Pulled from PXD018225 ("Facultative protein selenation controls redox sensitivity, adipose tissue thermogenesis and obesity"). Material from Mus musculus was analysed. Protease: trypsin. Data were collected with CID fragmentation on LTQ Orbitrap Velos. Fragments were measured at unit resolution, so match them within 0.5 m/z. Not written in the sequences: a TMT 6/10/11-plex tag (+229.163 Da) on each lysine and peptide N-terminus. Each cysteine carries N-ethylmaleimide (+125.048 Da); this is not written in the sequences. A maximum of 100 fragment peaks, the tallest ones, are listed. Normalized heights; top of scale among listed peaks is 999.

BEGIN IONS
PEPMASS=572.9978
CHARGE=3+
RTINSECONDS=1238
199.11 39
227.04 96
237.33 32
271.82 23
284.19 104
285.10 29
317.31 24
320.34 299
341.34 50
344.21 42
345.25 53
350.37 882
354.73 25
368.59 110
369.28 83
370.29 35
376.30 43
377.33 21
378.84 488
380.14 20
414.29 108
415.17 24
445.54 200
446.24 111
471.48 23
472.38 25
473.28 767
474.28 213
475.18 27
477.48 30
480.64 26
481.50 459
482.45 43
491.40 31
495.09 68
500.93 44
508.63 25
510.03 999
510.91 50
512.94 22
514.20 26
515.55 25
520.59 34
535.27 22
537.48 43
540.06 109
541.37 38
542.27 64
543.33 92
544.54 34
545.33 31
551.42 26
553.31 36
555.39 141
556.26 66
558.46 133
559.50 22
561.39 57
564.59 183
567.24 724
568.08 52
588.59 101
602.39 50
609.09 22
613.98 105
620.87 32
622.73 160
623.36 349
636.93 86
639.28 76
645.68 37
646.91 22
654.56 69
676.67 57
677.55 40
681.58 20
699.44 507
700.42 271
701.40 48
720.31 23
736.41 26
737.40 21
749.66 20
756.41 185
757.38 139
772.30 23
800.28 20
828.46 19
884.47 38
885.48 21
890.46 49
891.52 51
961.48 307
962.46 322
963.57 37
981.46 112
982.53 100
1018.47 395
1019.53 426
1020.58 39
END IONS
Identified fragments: y1 +K 376.30, y2 +P 473.28, y3 +E 602.39, y4 +P 699.44, y4 2+ 350.37, y5 +G 756.41, y5 2+ 378.84, y6 2+ +A 414.29, y7 +G 884.47, y8 +P 981.46, y9 2+ +P 540.06, y10 2+ +P 588.59, y11 2+ +P 636.93, b4 542.27, b5 +P 639.28, b5 2+ 320.34, b6 +P 736.41, b8 +PG 890.46, b8 2+ 445.54, b9 +A 961.48, b9 2+ 481.50, b10 +G 1018.47, b10 2+ 510.03, b11 2+ +P 558.46, b12 2+ +E 622.73, b12-H2O 2+ 613.98, p-H2O 3+ 567.24, y2 isotope 474.28, y4 isotope 700.42, y7 isotope 885.48
Top hit: SAGPPPPGAGPEPK (confidence 99%)
PTMs: only the fixed ones; Monoisotopic mass: 1715.9612 Da; Mass error: +6.0 ppm; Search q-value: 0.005; Protein match: Protein SCO1 homolog, mitochondrial (Sco1, Q5SUC9); Position in protein: 49-62; Specificity: one end was not made by the enzyme; Order taken from the database: S1-G3